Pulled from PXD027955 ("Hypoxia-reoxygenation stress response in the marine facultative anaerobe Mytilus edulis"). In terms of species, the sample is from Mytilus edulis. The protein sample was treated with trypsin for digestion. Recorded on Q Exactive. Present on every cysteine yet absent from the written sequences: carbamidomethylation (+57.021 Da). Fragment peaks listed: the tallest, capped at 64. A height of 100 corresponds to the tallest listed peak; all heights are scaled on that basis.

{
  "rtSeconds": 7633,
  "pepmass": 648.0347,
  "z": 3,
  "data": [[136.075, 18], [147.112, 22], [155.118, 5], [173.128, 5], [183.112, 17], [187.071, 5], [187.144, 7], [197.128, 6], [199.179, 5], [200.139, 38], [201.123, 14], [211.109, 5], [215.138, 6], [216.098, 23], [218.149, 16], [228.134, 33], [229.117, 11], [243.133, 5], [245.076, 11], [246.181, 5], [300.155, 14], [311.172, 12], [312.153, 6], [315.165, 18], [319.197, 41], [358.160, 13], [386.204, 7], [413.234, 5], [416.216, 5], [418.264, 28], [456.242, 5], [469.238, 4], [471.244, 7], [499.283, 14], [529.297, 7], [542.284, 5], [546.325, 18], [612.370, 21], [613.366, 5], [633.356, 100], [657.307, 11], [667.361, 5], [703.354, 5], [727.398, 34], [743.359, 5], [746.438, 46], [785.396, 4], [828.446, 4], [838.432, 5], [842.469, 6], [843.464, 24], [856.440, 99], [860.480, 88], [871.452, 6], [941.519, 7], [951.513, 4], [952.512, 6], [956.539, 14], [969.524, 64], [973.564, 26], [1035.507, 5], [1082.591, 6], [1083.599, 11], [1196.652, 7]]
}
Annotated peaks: y1 147.112, y2 218.149, y3 319.197, y4 418.264, y5 546.325, y6 633.356, y7 746.438, y8 860.480, y9 973.564, y15^2 843.464, b2 200.139, b4 386.204, b5 499.283, b6 612.370, b7 727.398, b8 856.440, b9 969.524, b11 1196.652, y2-NH3 201.123, y5-NH3 529.297, y8-H2O 842.469, y9-NH3 956.539, b2-NH3 183.112, b8-H2O 838.432, b9-H2O 951.513, a8 828.446, GE internal 187.071, EI-CO internal 215.138, SQ internal 216.098, IN internal 228.134, LD internal 229.117, EI internal 243.133, DE internal 245.076, GEI internal 300.155, KGE internal 315.165, LDE internal 358.160, SQVT internal 416.216, EILD internal 471.244
Matches:
1. AKGEILDEIINLSQVTAK: 99%
Modified residues: none
Elemental formula: C85H148N22O29
Error: +2.1 ppm
Matched intensity: 85%
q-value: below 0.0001
Species: Mytilus edulis
Precursor neutral mass: 1941.082 Da
Stretches of unproven order: A1-K2